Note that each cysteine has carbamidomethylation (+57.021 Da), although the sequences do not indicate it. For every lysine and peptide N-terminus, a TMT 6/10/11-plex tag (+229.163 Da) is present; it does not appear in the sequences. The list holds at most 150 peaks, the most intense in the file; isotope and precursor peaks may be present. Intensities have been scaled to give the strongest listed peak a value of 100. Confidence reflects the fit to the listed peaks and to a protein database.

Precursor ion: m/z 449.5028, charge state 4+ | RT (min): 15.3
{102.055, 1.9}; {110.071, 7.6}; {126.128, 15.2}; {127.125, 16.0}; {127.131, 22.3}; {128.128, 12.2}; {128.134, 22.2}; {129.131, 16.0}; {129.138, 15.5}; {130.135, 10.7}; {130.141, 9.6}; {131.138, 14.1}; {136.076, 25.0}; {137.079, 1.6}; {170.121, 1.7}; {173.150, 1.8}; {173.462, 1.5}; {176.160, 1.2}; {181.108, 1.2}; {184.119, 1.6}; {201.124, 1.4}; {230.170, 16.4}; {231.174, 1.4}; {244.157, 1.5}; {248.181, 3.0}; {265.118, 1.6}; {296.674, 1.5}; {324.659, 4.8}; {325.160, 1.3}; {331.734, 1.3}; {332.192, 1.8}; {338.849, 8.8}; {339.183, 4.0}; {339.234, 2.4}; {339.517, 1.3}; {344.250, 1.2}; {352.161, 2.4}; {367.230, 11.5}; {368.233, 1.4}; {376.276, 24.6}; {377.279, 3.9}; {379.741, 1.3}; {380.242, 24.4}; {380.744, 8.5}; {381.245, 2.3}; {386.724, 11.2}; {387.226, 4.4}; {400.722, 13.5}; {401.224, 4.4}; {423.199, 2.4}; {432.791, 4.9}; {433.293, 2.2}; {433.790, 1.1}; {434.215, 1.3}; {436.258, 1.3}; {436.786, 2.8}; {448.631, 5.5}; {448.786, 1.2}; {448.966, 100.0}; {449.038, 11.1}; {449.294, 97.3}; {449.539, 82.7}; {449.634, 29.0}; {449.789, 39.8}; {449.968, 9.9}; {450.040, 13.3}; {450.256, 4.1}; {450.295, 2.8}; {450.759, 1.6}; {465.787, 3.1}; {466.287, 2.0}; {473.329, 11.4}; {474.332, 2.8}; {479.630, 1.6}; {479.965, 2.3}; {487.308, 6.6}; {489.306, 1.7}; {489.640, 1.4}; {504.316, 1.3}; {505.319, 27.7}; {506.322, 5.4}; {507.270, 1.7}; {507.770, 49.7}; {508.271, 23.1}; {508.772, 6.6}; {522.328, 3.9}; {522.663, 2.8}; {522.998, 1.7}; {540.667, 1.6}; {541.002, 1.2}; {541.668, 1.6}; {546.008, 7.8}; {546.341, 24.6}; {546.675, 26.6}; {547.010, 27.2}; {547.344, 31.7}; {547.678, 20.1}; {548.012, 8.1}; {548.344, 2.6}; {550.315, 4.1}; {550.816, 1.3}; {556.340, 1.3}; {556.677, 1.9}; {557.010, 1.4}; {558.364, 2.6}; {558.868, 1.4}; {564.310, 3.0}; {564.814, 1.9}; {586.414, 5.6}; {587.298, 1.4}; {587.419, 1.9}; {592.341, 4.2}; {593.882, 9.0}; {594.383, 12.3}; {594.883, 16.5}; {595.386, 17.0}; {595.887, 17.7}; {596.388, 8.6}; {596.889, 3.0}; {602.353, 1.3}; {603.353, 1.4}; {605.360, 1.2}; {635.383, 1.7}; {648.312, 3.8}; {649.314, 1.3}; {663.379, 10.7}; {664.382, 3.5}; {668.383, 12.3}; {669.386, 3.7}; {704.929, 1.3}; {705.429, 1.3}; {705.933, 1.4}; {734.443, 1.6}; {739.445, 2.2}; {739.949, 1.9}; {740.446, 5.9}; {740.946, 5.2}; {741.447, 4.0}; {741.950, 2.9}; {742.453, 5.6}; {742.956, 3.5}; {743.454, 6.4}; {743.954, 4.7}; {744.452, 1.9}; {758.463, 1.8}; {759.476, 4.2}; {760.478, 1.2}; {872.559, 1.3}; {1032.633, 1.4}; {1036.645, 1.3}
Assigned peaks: 376.276 is y1, 505.319 is y2, 668.383 is y3, 367.230 is b1, 184.119 is b1++, 592.341 is b3, 296.674 is b3++, 663.379 is b4, 332.192 is b4++, 400.722 is b5++, 507.770 is b7++, 338.849 is b7+++, 564.310 is b8++, 487.308 is y2-H2O, 244.157 is y2-H2O++, 339.234 is a1, 635.383 is a4, 352.161 is internal HVD, 423.199 is internal AHVD, 434.215 is internal PQAH, 648.312 is internal PQAHVD, 102.055 is imm. E, 110.071 is imm. H, 136.076 is imm. Y, 230.170 is whole tag, 126.128 is tag reporter, 127.125 is tag reporter, 127.131 is tag reporter, 128.128 is tag reporter, 128.134 is tag reporter, 129.131 is tag reporter, 129.138 is tag reporter, 130.135 is tag reporter, 130.141 is tag reporter, 131.138 is tag reporter, 137.079 is imm. Y isotope, 231.174 is whole tag isotope, 339.183 is b7+++ isotope, 339.517 is b7+++ 2nd isotope, 368.233 is b1 isotope, 377.279 is y1 isotope, 401.224 is b5++ isotope, 506.322 is y2 isotope, 508.271 is b7++ isotope, 508.772 is b7++ 2nd isotope, 564.814 is b8++ isotope, 649.314 is internal PQAHVD isotope, 664.382 is b4 isotope, 669.386 is y3 isotope
Leading candidate: HPQAHVDIYEK - firm
Mods: only the fixed ones
Elemental formula: C76[13C]8H129N19[15N]2O22
Bonds covered: 8 of 10
Taxon: Homo sapiens

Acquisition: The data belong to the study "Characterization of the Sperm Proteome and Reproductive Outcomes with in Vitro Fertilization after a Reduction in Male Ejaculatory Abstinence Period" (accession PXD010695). This one is from Homo sapiens. Experimental condition: material: sperm from semen; clinical group: normal. Protease for the digest: trypsin. MS instrument: Orbitrap Fusion | fragmentation: HCD.